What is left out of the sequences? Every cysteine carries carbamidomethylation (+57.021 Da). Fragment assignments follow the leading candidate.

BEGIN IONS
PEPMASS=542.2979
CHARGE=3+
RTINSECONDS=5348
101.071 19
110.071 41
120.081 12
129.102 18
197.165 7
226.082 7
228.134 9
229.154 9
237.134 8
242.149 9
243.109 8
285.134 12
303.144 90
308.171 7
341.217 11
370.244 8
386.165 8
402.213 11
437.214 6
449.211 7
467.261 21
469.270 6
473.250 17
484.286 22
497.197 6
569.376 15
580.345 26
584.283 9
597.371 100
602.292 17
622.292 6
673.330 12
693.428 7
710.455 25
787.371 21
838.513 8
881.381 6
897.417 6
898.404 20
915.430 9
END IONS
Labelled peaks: {"303.144": "y2 +HF", "402.213": "y3 +V", "473.250": "y4 +A", "602.292": "y5 +E", "673.330": "y6 +A", "787.371": "y7 +N", "915.430": "y8 +Q", "370.244": "b3 +KQL", "484.286": "b4 +N", "597.371": "b5 +I", "710.455": "b6 +I", "838.513": "b7 +Q", "285.134": "y2-H2O", "584.283": "y5-H2O", "897.417": "y8-H2O", "898.404": "y8-NH3", "449.211": "y8-H2O++", "120.081": "b2-H2O++", "467.261": "b4-NH3", "580.345": "b5-NH3", "693.428": "b6-NH3", "569.376": "a5", "228.134": "internal LN", "237.134": "internal VH", "242.149": "internal QL", "243.109": "internal QN", "308.171": "internal AVH", "341.217": "internal LNI", "386.165": "internal NAEA", "437.214": "internal EAVH", "101.071": "Q immonium", "110.071": "H immonium"}
Match: KQLNIIQNAEAVHF, near certain
Formula: C73H117N21O21 | Monoisotopic mass: 1623.8733 Da | Precursor mass error: -0.9 ppm | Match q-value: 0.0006 | From protein: 4-aminobutyrate aminotransferase, mitochondrial (ABAT, P80404) | Specificity: one end was not made by the enzyme

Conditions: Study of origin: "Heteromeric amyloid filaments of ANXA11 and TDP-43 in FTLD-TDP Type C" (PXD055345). The sample was obtained from Homo sapiens. Experimental condition: material: prefrontal cortex, sarkosyl-insoluble filament extract; clinical group: FTLD-TDP type C; extract: sarkosyl-insoluble, chymotrypsin digest; fraction: 4. For digestion, chymotrypsin was used. Instrument: Q Exactive Plus, HCD.